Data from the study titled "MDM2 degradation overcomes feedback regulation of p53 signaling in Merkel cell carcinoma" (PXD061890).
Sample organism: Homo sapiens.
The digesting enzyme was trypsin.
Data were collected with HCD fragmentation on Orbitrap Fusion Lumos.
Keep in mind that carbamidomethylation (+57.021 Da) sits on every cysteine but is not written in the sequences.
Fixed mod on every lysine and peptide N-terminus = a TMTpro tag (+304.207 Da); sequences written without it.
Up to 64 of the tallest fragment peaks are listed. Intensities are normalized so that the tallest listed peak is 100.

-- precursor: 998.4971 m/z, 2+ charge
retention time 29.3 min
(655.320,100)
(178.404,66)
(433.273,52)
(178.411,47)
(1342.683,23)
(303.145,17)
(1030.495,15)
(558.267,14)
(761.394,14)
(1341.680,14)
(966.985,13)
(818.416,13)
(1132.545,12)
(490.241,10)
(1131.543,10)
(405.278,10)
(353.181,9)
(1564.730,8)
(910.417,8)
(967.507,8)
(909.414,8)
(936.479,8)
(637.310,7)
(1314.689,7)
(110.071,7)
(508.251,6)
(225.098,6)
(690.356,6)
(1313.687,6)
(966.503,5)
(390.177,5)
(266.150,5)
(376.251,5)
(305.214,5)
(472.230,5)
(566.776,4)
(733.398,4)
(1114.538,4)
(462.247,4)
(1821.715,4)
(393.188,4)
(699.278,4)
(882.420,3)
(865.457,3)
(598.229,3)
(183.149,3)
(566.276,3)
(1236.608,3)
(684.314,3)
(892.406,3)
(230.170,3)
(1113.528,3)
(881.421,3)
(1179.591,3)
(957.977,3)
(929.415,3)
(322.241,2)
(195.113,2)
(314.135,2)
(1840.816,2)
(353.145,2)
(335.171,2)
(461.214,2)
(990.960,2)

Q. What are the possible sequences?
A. QPCAGPDTPIPPASHF
Confidence in the match: near certain, 99%

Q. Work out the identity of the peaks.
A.
- immonium H, 110.071
- internal PP, 195.113
- internal SH, 225.098
- internal PPA, 266.150
- y2, 303.145
- intact tag, 305.214
- internal PDT, 314.135
- internal PPAS, 353.181
- y3, 390.177
- internal PASH, 393.188
- a1, 405.278
- b1, 433.273
- y4, 461.214
- internal PPASH, 490.241
- y5, 558.267
- internal PCAGPD, 598.229
- y6-18, 637.310
- y6, 655.320
- b3, 690.356
- a4, 733.398
- b4, 761.394
- b5, 818.416
- y8, 865.457
- y9, 966.503
- b7, 1030.495
- b8-18, 1113.528
- b8, 1131.543
- b8 iso1, 1132.545
- a10, 1313.687
- a10 iso1, 1314.689
- b10, 1341.680

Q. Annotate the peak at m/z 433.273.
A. The annotation at m/z 433.273 is b1, which stands for the first residue (Q), charge 1+.

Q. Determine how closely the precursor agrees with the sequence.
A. The calculated value is m/z 998.4995, and the resulting error is -2.4 ppm.

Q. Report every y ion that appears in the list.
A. y2, y3, y4, y5, y6, y8 and y9.

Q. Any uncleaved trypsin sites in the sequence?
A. No missed sites.